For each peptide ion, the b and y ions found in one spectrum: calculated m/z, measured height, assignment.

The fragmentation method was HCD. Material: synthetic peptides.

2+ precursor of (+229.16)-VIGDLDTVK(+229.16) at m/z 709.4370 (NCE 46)
329.239; 100.0 (b1)
376.276; 52.0 (y1)
442.323; 21.0 (b2)
475.344; 15.0 (y2)
499.344; 8.0 (b3)
576.392; 22.0 (y3)
614.371; 49.0 (b4)
691.419; 5.0 (y4)
727.455; 4.0 (b5)
804.503; 4.0 (y5)
842.482; 21.0 (b6)
943.530; 2.0 (b7)
976.551; 2.0 (y7)
1089.635; 1.0 (y8)

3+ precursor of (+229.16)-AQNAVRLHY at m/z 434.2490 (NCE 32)
182.081; 26.0 (y1)
301.207; 14.0 (b1)
319.140; 10.0 (y2)
344.200; 2.0 (y5²⁺)
429.266; 31.0 (b2)
435.261; 100.0 (b6²⁺)
491.803; 29.0 (b7²⁺)
543.309; 36.0 (b3)
560.333; 37.0 (b8²⁺)
588.325; 10.0 (y4)
614.346; 10.0 (b4)
687.394; 17.0 (y5)
713.414; 10.0 (b5)
758.431; 9.0 (y6)
872.474; 6.0 (y7)

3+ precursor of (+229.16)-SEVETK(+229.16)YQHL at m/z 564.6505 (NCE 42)
132.102; 5.0 (y1)
269.161; 76.0 (y2)
317.202; 14.0 (b1)
446.245; 69.0 (b2)
545.313; 62.0 (b3)
566.834; 100.0 (b6²⁺)
648.366; 42.0 (b7²⁺)
674.356; 33.0 (b4)
712.395; 27.0 (b8²⁺)
775.404; 11.0 (b5)